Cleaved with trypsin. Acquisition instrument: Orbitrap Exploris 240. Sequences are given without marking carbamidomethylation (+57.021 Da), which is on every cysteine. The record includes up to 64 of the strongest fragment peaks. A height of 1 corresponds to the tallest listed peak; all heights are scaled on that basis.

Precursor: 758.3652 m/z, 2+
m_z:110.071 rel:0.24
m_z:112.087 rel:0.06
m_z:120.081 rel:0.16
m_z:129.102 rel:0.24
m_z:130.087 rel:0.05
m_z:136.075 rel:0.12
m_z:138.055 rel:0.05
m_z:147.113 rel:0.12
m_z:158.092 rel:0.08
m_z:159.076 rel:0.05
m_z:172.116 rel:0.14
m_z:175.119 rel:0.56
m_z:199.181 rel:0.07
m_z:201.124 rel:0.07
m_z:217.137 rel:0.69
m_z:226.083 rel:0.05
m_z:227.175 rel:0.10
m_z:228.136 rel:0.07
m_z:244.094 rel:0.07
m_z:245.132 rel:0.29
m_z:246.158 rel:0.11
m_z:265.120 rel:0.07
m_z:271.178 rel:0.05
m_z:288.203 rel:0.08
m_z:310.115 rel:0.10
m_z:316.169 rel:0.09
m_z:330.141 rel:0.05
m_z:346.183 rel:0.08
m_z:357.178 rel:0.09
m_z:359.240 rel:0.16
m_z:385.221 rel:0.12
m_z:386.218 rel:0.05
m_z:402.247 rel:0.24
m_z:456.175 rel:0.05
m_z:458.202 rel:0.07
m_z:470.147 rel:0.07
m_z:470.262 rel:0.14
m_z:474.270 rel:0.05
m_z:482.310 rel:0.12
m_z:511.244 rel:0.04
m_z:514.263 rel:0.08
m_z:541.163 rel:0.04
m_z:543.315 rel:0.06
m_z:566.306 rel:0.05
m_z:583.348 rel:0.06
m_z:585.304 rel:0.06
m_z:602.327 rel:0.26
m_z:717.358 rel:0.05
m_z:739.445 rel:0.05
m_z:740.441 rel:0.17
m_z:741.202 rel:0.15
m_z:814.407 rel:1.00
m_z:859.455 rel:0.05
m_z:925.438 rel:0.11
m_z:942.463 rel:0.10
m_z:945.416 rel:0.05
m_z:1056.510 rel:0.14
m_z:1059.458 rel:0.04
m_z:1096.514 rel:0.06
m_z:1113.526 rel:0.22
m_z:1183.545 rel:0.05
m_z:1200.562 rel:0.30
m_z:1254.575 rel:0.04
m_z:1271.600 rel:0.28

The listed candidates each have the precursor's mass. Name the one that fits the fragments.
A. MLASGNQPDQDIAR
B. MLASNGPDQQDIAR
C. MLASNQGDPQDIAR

A fits best. The b and y ion matches total 14 for A, 11 for B and 11 for C.

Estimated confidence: 0.99
Peak assignments:
| m/z | ion |
|---|---|
| 175.12 | y1 |
| 246.16 | y2 |
| 359.24 | y3 |
| 474.27 | y4 |
| 602.33 | y5 |
| 717.36 | y6 |
| 814.41 | y7 |
| 942.46 | y8 |
| 1056.51 | y9 |
| 1113.53 | y10 |
| 1200.56 | y11 |
| 1271.60 | y12 |
| 245.13 | b2 |
| 316.17 | b3 |
| 158.09 | y1-NH3 |
| 585.30 | y5-NH3 |
| 925.44 | y8-NH3 |
| 1183.55 | y11-NH3 |
| 1254.58 | y12-NH3 |
| 217.14 | a2 |
| 159.08 | AS internal |
| 244.09 | DQ internal |
| 330.14 | ASGN internal |
| 357.18 | QDI internal |
| 456.18 | PDQD internal |
| 112.09 | imm. R-NH3 |